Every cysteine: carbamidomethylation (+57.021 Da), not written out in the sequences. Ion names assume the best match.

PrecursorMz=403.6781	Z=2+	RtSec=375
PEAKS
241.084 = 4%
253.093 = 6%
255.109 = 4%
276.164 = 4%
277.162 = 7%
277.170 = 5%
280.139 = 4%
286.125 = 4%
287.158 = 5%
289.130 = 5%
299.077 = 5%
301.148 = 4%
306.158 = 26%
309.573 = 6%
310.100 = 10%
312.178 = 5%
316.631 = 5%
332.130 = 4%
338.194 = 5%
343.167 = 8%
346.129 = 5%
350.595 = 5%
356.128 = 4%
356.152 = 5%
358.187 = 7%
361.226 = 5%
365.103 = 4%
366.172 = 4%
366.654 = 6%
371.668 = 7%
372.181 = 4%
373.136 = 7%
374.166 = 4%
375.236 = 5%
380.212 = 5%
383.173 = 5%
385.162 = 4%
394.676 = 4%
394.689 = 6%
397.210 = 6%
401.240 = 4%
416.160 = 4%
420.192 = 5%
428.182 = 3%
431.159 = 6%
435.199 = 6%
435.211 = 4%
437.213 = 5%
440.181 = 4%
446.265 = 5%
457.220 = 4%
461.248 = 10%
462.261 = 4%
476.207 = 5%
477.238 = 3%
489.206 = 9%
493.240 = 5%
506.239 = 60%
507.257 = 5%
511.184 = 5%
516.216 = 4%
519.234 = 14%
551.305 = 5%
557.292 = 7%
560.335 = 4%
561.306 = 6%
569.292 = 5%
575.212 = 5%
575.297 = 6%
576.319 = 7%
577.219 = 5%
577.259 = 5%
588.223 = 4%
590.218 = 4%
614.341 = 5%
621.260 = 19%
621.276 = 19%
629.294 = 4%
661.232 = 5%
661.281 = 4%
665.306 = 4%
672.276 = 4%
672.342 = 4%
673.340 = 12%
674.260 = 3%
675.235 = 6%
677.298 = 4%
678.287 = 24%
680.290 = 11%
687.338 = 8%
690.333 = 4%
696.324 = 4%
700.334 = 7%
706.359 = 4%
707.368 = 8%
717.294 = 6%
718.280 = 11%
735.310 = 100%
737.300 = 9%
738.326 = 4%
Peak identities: 306.158 is y2 +MR | 435.199 is y3 +E | 506.239 is y4 +A | 621.260 is y5 +D | 678.287 is y6 +G | 735.310 is y7 +G | 289.130 is y2-NH3 | 489.206 is y4-NH3 | 717.294 is y7-H2O | 718.280 is y7-NH3 | 394.676 is precursor-H2O++ | 373.136 is internal-GDAE
Candidates, best first:
  AGGDAEMR: 99%
Modifications: none | Elemental formula: C30H51N11O13S | Mass error: +3.5 ppm | Protein: Methyltransferase (CCNA_01056, A0A0H3C6D5) | Protein positions: 424-431

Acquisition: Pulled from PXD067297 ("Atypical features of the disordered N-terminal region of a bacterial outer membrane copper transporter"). The sample was obtained from Caulobacter vibrioides NA1000. Sample details: strain: NA1000; medium: PYE. The digestion used trypsin. Acquisition was done on timsTOF Pro.